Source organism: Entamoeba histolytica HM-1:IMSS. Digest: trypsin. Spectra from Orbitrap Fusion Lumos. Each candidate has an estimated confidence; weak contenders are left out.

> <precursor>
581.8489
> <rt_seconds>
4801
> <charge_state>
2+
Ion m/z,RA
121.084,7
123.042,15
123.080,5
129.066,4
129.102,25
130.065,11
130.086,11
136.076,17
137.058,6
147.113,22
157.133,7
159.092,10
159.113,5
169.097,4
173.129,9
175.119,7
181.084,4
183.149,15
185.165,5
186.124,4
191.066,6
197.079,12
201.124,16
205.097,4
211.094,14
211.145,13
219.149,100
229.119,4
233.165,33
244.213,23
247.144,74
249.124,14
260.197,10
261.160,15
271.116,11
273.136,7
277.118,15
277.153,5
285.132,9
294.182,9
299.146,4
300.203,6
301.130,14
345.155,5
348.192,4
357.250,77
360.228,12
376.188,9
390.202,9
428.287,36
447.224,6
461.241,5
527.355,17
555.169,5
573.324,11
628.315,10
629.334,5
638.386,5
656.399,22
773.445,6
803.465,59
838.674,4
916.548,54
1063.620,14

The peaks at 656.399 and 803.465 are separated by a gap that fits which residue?
Gap 147.066: phenylalanine (F), residue mass 147.068.

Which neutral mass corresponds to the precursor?
Evaluating 2 × (m/z − 1.00728) gives 1161.683 Da.

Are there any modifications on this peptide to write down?
No reportable modification.

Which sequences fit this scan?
{"VFLFEVAPLK": "confident"}

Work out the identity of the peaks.
129.102 is y1-H2O; 130.086 is y1-NH3; 147.113 is y1; 169.097 is int(AP); 183.149 is int(PL-CO); 201.124 is int(EV-CO); 211.145 is int(PL); 219.149 is a2; 229.119 is int(EV); 233.165 is int(FL-CO); 247.144 is b2; 249.124 is int(FE-CO); 260.197 is y2; 261.160 is int(FL); 277.118 is int(FE); 357.250 is y3; 360.228 is b3; 376.188 is int(FEV); 390.202 is int(LFE); 428.287 is y4; 447.224 is int(FEVA); 527.355 is y5; 638.386 is y6-H2O; 656.399 is y6; 803.465 is y7; 916.548 is y8; 1063.620 is y9

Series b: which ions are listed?
b2 and b3.

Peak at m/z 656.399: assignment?
At m/z 656.399 the ion is y6, which denotes the last 6 residues (EVAPLK), charge 1+.

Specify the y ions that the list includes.
y1, y2, y3, y4, y5, y6, y7, y8 and y9.

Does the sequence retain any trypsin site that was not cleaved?
None present.